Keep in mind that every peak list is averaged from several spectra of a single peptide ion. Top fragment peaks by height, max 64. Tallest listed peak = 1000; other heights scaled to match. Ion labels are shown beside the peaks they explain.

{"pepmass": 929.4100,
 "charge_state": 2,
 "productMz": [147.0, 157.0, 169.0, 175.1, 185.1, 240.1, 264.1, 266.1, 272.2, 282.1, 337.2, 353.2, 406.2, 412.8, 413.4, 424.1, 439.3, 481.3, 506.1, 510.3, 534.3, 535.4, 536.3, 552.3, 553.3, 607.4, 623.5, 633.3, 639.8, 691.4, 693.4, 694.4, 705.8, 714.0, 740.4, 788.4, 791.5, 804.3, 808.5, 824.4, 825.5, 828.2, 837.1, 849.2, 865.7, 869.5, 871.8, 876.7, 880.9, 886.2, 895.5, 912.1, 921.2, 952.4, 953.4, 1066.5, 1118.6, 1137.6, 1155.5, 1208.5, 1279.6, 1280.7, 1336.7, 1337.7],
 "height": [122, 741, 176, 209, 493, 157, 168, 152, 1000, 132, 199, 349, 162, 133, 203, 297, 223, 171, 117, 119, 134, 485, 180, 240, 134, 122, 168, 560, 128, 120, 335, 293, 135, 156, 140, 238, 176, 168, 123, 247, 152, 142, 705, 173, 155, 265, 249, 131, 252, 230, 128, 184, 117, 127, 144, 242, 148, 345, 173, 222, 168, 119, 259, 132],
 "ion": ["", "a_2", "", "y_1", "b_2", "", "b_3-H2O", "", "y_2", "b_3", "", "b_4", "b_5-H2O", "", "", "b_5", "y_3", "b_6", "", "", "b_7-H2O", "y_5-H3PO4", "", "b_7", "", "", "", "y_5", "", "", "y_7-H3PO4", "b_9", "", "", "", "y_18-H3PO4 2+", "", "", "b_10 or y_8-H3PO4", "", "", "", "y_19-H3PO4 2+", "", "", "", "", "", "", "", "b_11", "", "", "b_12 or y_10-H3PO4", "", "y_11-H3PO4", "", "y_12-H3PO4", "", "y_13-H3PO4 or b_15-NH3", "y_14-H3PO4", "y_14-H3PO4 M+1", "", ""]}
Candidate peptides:
* SPPAAGAAANSGDGTPPS(+79.97)PR [very high, 98%]
Theoretical neutral mass: 1856.8054 Da
Intensity explained: 58%

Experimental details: The analysed material came from Zea mays. The method of fragmentation was HCD. Fragments were measured at unit resolution, so match them within 0.5 m/z.